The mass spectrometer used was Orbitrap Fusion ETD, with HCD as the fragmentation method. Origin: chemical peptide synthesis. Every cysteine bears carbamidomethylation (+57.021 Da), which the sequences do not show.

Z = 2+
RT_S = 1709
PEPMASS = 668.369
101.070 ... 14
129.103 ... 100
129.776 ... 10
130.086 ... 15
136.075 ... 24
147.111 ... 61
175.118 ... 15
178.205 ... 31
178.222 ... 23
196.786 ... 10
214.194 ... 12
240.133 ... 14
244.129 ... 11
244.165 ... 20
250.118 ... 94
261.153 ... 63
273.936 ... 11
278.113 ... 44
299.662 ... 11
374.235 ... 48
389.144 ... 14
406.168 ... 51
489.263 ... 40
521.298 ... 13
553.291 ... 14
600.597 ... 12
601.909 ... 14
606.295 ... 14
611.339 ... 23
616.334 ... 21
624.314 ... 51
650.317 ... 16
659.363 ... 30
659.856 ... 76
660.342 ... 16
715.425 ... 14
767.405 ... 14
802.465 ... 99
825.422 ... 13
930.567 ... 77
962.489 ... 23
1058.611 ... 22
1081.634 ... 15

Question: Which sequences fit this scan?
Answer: NYQKSLIDLNK
Confidence: secure, 99%

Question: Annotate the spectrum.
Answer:
mz,ion
129.103,y(1)-H2O
802.465,y(7)
250.118,a(2)
659.856,parent-NH3^2+
261.153,y(2)
147.111,y(1)
406.168,b(3)
374.235,y(3)
278.113,b(2)
489.263,y(4)
659.363,parent-H2O^2+
136.075,Y immonium
962.489,b(8)
611.339,y(10)^2+
1058.611,y(9)
130.086,y(1)-NH3
101.070,Q immonium
715.425,y(6)
389.144,b(3)-NH3
521.298,y(9)-NH3^2+
244.129,y(2)-NH3